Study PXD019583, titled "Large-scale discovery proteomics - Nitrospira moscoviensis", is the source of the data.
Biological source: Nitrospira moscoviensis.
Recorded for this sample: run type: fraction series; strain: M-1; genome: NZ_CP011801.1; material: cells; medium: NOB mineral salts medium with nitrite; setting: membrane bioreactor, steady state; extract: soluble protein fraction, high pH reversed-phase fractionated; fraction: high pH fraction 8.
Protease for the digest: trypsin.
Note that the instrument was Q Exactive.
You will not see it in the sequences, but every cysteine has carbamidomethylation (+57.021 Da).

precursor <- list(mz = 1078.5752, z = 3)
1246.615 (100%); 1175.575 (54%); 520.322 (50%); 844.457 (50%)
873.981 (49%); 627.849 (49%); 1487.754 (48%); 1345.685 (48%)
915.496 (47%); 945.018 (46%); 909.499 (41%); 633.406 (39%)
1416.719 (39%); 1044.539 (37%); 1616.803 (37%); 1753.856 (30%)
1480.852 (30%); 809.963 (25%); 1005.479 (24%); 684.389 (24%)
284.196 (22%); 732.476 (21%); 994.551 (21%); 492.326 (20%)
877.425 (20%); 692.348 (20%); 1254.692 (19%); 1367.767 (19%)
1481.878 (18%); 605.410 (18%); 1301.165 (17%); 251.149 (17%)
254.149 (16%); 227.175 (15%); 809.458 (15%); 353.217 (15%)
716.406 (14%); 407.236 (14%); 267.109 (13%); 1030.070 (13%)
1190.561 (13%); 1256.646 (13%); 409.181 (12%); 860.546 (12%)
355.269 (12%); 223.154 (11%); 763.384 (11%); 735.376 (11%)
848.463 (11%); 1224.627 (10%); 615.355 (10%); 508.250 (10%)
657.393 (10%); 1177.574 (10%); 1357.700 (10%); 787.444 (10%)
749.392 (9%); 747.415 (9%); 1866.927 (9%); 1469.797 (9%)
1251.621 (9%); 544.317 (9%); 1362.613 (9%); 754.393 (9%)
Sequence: ILGVHIVGAHAADLIHEAAVAMEAGATAGQLAR, 99%
Calculated monoisotopic mass: 3232.7139 Da
Error: -3.1 ppm
Matched intensity: 83%
Cleavages seen: 21 of 32
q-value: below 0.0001
Organism: Nitrospira moscoviensis
Order not fixed by the main ion series: V4-H5, G8-D13, G29-R33
Ion assignments:
223.154  HI-CO internal
227.175  b(2)
251.149  HI internal
267.109  HE internal
284.196  b(3)
407.236  LGVH internal
409.181  HEAA internal
492.326  a(5)
520.322  b(5)
544.317  y(5)
605.410  a(6)
615.355  y(6)
627.849  b(13)²⁺
633.406  b(6)
684.389  b(14)²⁺
716.406  y(7)
732.476  b(7)
735.376  y(16)-H2O²⁺
787.444  y(8)
809.458  b(16)²⁺
809.963  b(16)²⁺ isotope
844.457  y(9)
873.981  b(17)²⁺
877.425  y(18)²⁺
909.499  b(18)²⁺
915.496  y(10)
945.018  b(19)²⁺
994.551  b(20)²⁺
1030.070  b(21)²⁺
1044.539  y(11)
1175.575  y(12)
1246.615  y(13)
1251.621  y(26)²⁺
1254.692  b(13)
1301.165  y(27)²⁺
1345.685  y(14)
1357.700  y(28)²⁺
1367.767  b(14)
1416.719  y(15)
1480.852  b(15)
1487.754  y(16)
1616.803  y(17)
1753.856  y(18)
1866.927  y(19)